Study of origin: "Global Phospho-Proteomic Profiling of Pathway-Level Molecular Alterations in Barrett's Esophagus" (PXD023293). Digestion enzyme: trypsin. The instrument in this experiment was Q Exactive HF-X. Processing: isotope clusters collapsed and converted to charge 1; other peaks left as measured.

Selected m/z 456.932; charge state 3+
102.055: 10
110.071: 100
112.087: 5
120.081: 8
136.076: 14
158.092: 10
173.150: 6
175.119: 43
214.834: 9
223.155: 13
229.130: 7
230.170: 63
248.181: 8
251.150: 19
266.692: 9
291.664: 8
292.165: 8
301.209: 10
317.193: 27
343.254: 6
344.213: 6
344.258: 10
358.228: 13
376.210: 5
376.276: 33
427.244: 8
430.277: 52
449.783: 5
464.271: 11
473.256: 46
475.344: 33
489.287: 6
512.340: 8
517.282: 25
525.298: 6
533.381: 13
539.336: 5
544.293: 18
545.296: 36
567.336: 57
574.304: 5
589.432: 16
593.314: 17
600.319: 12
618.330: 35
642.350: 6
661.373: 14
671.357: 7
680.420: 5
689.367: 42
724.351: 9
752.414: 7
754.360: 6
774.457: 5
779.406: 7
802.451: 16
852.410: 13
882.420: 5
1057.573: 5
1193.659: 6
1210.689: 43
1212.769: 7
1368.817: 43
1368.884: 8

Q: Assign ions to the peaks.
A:
ion	m/z
y1 +R	175.12
y3 +AA	317.19
y4 +L	430.28
y5 +H	567.34
y6 +L	680.42
b3 +[+229.1629]-TGE	517.28
b4 +T	618.33
b5 +A	689.37
b6 +L	802.45
y1-NH3	158.09
y2-NH3	229.13
b4-H2O	600.32
b5-H2O	671.36
a3	489.29
a5	661.37
a6	774.46
immonium E	102.06
immonium H	110.07
immonium R-NH3	112.09
tag ion	230.17

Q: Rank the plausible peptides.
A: {"[+229.1629]-TGETALHLAAR": "almost certain"}

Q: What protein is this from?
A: Neurogenic locus notch homolog protein 1 (NOTCH1, P46531), residues 1927 to 1937; number of other genes with the same peptide: 1.